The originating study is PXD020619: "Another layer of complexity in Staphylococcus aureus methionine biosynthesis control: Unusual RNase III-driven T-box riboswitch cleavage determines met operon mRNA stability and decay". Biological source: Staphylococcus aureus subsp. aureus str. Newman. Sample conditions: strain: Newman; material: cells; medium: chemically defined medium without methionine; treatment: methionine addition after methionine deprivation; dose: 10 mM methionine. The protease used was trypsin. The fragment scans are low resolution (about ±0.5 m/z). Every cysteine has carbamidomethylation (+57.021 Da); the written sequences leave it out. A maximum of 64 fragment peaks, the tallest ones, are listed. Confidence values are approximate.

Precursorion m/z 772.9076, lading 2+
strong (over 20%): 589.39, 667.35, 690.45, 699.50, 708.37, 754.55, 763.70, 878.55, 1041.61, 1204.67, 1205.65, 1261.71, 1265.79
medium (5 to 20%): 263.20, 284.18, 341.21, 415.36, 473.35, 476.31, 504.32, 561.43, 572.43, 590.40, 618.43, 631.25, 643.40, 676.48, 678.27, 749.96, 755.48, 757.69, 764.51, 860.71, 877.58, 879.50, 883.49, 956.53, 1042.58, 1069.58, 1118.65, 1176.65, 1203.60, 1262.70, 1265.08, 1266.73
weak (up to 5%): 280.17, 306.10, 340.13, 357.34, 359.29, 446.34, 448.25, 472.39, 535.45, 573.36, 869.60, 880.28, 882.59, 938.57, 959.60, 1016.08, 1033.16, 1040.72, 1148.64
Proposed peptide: IR(+10.01)PVISSDYYGK(+8.01)E, probability 99%
Mass error: +0.3 ppm
Matched intensity: 64%
Backbone bonds with an ion: 9 of 12
Protein's organism: Staphylococcus aureus
Observed mass: 1543.801 Da
Matched peaks: 263.20 b2-NH3+ | 280.17 b2+ | 284.18 y2+ | 341.21 y3+ | 359.29 b3-H2O+ | 476.31 b4+ | 504.32 y4+ | 535.45 y9++ | 561.43 a5+ | 572.43 b5-NH3+ | 573.36 b5-NH3+ 13C | 589.39 b5+ | 590.40 b5+ 13C | 667.35 y5+ | 676.48 b6+ | 699.50 b12++ | 878.55 b8+ | 879.50 b8+ 13C | 938.57 y8-H2O+ | 956.53 y8+ | 1041.61 b9+ | 1042.58 b9+ 13C | 1069.58 y9+ | 1176.65 a10+ | 1204.67 b10+ | 1205.65 b10+ 13C | 1261.71 b11+ | 1262.70 b11+ 13C | 1265.79 y11+ | 1266.73 y11+ 13C